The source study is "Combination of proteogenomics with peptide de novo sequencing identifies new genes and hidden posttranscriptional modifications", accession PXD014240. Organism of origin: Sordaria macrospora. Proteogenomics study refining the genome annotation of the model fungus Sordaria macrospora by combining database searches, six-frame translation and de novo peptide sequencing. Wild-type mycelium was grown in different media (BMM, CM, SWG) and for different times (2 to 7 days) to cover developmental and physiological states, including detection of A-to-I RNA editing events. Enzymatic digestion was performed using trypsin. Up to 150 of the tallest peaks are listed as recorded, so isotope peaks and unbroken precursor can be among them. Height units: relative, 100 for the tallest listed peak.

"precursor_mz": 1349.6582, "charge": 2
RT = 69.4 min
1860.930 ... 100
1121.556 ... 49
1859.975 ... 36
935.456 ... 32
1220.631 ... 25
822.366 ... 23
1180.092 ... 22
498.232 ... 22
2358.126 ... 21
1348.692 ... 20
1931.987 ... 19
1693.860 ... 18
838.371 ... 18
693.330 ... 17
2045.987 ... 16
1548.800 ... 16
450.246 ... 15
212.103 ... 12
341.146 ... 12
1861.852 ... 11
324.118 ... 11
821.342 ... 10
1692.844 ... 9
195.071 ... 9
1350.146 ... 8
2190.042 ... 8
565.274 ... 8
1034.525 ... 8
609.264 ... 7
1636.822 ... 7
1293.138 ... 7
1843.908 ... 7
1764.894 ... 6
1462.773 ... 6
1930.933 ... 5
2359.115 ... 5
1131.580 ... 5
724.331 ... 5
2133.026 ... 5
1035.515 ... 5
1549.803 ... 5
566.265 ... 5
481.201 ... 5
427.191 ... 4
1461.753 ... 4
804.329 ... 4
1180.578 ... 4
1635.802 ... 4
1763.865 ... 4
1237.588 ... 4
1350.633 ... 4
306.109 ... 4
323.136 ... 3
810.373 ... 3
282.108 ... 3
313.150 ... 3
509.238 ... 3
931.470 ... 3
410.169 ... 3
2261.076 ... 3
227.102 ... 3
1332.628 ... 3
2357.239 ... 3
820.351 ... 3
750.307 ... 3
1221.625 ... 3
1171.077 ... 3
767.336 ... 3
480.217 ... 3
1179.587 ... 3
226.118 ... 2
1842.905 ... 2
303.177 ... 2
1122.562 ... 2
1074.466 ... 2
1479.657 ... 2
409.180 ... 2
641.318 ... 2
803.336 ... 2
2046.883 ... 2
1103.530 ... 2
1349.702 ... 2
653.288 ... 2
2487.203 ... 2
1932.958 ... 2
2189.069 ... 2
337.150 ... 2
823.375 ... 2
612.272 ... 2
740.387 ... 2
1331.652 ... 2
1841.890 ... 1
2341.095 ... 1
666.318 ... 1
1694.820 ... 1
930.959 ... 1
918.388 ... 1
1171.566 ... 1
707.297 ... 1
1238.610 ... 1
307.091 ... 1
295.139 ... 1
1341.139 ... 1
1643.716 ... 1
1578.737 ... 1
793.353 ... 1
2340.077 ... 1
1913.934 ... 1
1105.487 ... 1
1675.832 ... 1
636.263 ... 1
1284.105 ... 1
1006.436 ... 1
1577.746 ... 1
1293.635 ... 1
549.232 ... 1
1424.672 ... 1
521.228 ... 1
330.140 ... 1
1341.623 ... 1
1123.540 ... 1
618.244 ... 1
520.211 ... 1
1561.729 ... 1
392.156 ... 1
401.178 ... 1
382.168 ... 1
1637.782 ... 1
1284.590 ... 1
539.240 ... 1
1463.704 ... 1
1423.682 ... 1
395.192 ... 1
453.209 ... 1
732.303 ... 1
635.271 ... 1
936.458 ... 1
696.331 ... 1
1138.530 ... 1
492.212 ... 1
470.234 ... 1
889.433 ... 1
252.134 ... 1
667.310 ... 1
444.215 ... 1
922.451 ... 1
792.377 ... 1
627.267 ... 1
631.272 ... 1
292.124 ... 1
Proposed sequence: NPEPAGSNAPAGSSLQVSVLEQDFQR
Confidence: secure
PTMs: none | Chemical formula: C114H180N34O42 | Calculated monoisotopic mass: 2697.2994 Da | Matched intensity: 69% | Bonds covered: 21 of 25 | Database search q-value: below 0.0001 | Source protein: Putative signalling cascade component (pro40, Q6KCN9) | Organism: Sordaria macrospora
Ion assignments: 212.103 -> b(2), 226.118 -> internal PAG, 227.102 -> internal PE, 303.177 -> y(2), 313.150 -> a(3), 323.136 -> b(3)-H2O, 324.118 -> b(3)-NH3, 330.140 -> internal AGSN, 341.146 -> b(3), 395.192 -> internal PEPA, 427.191 -> internal PAGSN, 450.246 -> y(3), 492.212 -> b(5)-NH3, 498.232 -> internal PAGSNA, 509.238 -> b(5), 549.232 -> b(6)-NH3, 565.274 -> y(4), 566.265 -> b(6), 635.271 -> b(7)-H2O, 636.263 -> b(7)-NH3, 653.288 -> b(7), 693.330 -> y(5), 750.307 -> b(8)-NH3, 767.336 -> b(8), 810.373 -> a(9), 820.351 -> b(9)-H2O, 821.342 -> b(9)-NH3, 822.366 -> y(6), 823.375 -> y(6)+i, 838.371 -> b(9), 918.388 -> b(10)-NH3, 922.451 -> y(17)-NH3(2+), 930.959 -> y(17)(2+), 935.456 -> y(7), 936.458 -> y(7)+i, 1034.525 -> y(8), 1103.530 -> y(9)-H2O, 1121.556 -> y(9), 1122.562 -> y(9)+i, 1171.077 -> y(23)-NH3(2+), 1179.587 -> y(23)(2+), 1220.631 -> y(10), 1221.625 -> y(10)+i, 1284.105 -> y(25)-NH3(2+), 1331.652 -> y(11)-NH3, 1332.628 -> b(15)-H2O, 1341.139 -> precursor-NH3(2+), 1461.753 -> y(12), 1548.800 -> y(13), 1549.803 -> y(13)+i, 1577.746 -> b(17), 1578.737 -> b(17)+i, 1635.802 -> y(14), 1675.832 -> y(15)-NH3, 1692.844 -> y(15), 1693.860 -> y(15)+i, 1763.865 -> b(19), 1842.905 -> y(17)-H2O, 1843.908 -> y(17)-NH3, 1860.930 -> y(17), 1913.934 -> y(18)-H2O, 1931.987 -> y(18), 2045.987 -> y(19), 2133.026 -> y(20), 2190.042 -> y(21), 2261.076 -> y(22), 2358.126 -> y(23), 2359.115 -> y(23)+i, 2487.203 -> y(24)